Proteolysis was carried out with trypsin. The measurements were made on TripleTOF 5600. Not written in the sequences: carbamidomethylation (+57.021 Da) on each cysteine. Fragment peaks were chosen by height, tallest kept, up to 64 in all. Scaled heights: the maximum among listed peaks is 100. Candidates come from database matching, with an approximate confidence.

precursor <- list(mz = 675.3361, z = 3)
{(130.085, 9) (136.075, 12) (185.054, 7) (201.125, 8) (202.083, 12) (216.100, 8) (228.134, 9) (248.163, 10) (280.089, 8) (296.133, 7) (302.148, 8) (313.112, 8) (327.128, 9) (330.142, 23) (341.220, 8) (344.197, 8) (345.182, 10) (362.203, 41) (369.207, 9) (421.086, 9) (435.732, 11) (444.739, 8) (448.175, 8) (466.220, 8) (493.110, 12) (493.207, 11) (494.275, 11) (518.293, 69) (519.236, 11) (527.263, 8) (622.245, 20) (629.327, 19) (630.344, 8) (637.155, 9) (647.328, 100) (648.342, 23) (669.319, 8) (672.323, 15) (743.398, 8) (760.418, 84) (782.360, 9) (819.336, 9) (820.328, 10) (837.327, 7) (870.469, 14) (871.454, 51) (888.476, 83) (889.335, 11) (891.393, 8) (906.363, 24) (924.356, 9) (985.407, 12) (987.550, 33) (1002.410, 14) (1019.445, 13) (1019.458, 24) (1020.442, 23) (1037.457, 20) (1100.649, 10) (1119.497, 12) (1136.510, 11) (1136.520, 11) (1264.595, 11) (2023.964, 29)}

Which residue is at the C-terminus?
Lysine (K)

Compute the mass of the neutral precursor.
The m/z less the proton mass (1.00728), all multiplied by 3, is 2022.986 Da.

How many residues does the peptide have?
It has 18 residues.

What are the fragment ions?
647.328 -> y6, 760.418 -> y7, 888.476 -> y8, 518.293 -> y5, 871.454 -> y8-NH3, 362.203 -> y3, 987.550 -> y9, 906.363 -> b8-H2O, 1020.442 -> b9-NH3, 330.142 -> b3, 1037.457 -> b9, 622.245 -> b5, 629.327 -> y6-H2O, 870.469 -> y8-H2O, 1019.445 -> b9-H2O, 1119.497 -> b10-NH3, 136.075 -> Y immonium, 202.083 -> b2, 435.732 -> y8-H2O^2+, 1136.520 -> b10, 1264.595 -> b11, 494.275 -> y9^2+, 493.207 -> b4, 248.163 -> y2, 345.182 -> y3-NH3, 1100.649 -> y10, 130.085 -> y1-NH3, 228.134 -> VQ internal, 924.356 -> b8, 819.336 -> b7-H2O, 302.148 -> a3, 201.125 -> SL internal, 216.100 -> NT internal, 313.112 -> b3-NH3, 341.220 -> LVQ internal, 344.197 -> y3-H2O, 743.398 -> y7-NH3, 444.739 -> y8^2+, 837.327 -> b7, 185.054 -> b2-NH3

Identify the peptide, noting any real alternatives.
SNQYENTSLVQIEGVNTK (0.99)

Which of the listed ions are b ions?
b2, b3, b4, b5, b7, b8, b9, b10 and b11.

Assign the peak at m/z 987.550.
m/z 987.550 is y9: the last 9 residues (VQIEGVNTK), charge 1+.

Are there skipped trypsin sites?
It has none.

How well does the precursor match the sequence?
The calculated m/z equals 675.3359; accordingly, the error equals +0.3 ppm.